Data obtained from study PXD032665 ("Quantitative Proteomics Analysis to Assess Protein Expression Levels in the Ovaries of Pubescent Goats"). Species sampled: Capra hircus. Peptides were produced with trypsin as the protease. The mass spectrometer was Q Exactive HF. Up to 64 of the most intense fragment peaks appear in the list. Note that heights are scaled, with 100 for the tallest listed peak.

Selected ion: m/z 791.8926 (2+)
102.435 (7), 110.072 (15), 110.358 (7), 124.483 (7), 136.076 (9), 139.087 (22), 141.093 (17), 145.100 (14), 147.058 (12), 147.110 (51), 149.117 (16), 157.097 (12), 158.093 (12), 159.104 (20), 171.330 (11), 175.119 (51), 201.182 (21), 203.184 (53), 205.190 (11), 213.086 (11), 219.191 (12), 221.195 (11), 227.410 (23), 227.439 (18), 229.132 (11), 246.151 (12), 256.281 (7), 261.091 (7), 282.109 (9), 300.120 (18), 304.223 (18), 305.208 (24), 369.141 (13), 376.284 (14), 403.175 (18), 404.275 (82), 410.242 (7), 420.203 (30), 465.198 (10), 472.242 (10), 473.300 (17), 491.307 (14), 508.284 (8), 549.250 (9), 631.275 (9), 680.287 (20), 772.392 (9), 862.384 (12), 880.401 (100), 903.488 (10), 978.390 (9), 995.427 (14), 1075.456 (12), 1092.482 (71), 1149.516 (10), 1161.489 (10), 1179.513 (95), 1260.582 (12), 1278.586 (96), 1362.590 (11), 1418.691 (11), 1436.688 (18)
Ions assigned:
m/z 175.119: y1
m/z 420.203: y3
m/z 549.250: y4
m/z 680.287: y5
m/z 880.401: y7
m/z 995.427: y8
m/z 1092.482: y9
m/z 1179.513: y10
m/z 491.307: b2
m/z 158.093: y1-NH3
m/z 229.132: y2-NH3
m/z 403.175: y3-NH3
m/z 862.384: y7-H2O
m/z 1075.456: y9-NH3
m/z 473.300: b2-H2O
m/z 376.284: a1
m/z 213.086: PD internal
m/z 261.091: ME internal
m/z 282.109: SPD-H2O internal
m/z 300.120: SPD internal
Peptide candidates:
1. (+304.21)-VSPDSIMEC(+71.04)AR	75%
2. something else	25%